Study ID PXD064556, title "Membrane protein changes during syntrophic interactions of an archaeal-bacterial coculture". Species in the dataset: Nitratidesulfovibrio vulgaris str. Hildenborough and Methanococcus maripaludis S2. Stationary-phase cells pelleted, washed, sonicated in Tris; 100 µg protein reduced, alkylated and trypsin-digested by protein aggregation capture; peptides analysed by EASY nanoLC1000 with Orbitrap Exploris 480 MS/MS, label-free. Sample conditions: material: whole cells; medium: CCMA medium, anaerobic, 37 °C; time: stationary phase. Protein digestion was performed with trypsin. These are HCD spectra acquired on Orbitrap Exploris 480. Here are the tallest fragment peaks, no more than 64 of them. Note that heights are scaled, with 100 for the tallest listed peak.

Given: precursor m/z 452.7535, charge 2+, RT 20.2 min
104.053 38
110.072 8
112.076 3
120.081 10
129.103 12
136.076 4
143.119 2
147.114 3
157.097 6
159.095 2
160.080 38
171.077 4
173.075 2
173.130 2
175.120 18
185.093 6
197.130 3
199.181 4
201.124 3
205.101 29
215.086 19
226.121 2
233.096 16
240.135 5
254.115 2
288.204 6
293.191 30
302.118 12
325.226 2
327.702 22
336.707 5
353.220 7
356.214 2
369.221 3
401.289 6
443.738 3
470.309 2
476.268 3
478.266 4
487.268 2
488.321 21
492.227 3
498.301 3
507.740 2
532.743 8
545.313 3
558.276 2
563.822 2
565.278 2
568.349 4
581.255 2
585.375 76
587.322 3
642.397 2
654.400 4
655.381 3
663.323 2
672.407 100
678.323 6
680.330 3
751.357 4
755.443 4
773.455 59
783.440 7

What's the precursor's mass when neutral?
903.492 Da, i.e. (m/z − 1.00728) × 2.

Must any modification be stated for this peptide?
The answer is no.

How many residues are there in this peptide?
The peptide has 8 residues.

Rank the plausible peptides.
  MTSPSLLR: 99%

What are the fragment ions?
* 175.12 = y1
* 288.20 = y2
* 401.29 = y3
* 488.32 = y4
* 585.38 = y5
* 293.19 = y5++
* 672.41 = y6
* 336.71 = y6++
* 773.46 = y7
* 233.10 = b2
* 470.31 = y4-H2O
* 568.35 = y5-NH3
* 654.40 = y6-H2O
* 655.38 = y6-NH3
* 327.70 = y6-H2O++
* 755.44 = y7-H2O
* 215.09 = b2-H2O
* 302.12 = b3-H2O
* 205.10 = a2
* 157.10 = internal SP-CO
* 173.13 = internal SL-CO
* 185.09 = internal SP
* 201.12 = internal SL
* 104.05 = imm. M